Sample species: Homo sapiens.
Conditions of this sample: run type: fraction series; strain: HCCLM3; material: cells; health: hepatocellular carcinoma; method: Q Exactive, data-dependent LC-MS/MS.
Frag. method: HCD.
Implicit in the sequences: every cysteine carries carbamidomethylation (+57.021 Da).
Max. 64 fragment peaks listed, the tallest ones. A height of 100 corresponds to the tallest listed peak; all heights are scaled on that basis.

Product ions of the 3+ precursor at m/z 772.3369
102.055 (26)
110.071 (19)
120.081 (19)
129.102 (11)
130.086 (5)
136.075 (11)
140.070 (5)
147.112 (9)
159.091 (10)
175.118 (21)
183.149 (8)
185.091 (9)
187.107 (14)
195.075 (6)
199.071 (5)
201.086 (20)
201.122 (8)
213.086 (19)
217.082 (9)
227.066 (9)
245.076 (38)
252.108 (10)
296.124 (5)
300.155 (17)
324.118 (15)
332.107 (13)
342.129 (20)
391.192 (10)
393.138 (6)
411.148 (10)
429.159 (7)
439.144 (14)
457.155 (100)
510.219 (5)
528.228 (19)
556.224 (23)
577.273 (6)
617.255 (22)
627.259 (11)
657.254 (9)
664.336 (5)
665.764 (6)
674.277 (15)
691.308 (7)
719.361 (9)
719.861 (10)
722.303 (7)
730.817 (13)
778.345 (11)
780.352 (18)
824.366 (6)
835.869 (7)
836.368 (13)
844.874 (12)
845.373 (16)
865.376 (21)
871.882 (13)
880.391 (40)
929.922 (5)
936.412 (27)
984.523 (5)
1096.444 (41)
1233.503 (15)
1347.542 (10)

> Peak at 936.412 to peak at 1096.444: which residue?
They sit 160.032 apart, and that matches cysteine (C) with carbamidomethylation (residue mass 160.031).

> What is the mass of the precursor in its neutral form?
2313.989 Da, found by subtracting 1.00728 from the m/z and multiplying the difference by 3.

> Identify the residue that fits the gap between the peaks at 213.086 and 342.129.
For a gap of 129.043, the match is glutamate (E), with residue mass 129.043.

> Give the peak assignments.
y1 +R = 175.118; y3 +SE = 391.192; y4 +W = 577.273; y5 +N = 691.308; y6 +S = 778.345; y7 +S = 865.376; y8 +A = 936.412; y9 +C = 1096.444; y10 +H = 1233.503; y10(2+) = 617.255; y11 +N = 1347.542; y11(2+) = 674.277; y12(2+) +L = 730.817; y13(2+) +V = 780.352; y14(2+) +E = 844.874; y15(2+) +A = 880.391; y16(2+) +V = 929.922; b2 +(-17.03)-QT = 213.086; b3 +E = 342.129; b4 +D = 457.155; b5 +V = 556.224; b6 +A = 627.259; y11-NH3(2+) = 665.764; y12-NH3(2+) = 722.303; y14-H2O(2+) = 835.869; y15-NH3(2+) = 871.882; b2-H2O = 195.075; b3-H2O = 324.118; b4-H2O = 439.144; a2 = 185.091; a4 = 429.159; a5 = 528.228; internal-SE-H2O = 199.071; internal-AE = 201.086; internal-SE = 217.082; internal-ED-H2O = 227.066; internal-ED = 245.076; internal-NH = 252.108; internal-VAE = 300.155; immonium E = 102.055; immonium H = 110.071; immonium W = 159.091; y14-H2O(2+) iso1 = 836.368; y14(2+) iso1 = 845.373

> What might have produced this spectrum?
1. (-17.03)-QTEDVAEVLNHCASSNWSER [secure, 99%]

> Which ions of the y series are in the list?
y1, y3, y4, y5, y6, y7, y8, y9, y10, y11, y12, y13, y14, y15 and y16.

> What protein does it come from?
CLIP-associating protein 1 (CLASP1, Q7Z460), residues 853 to 872.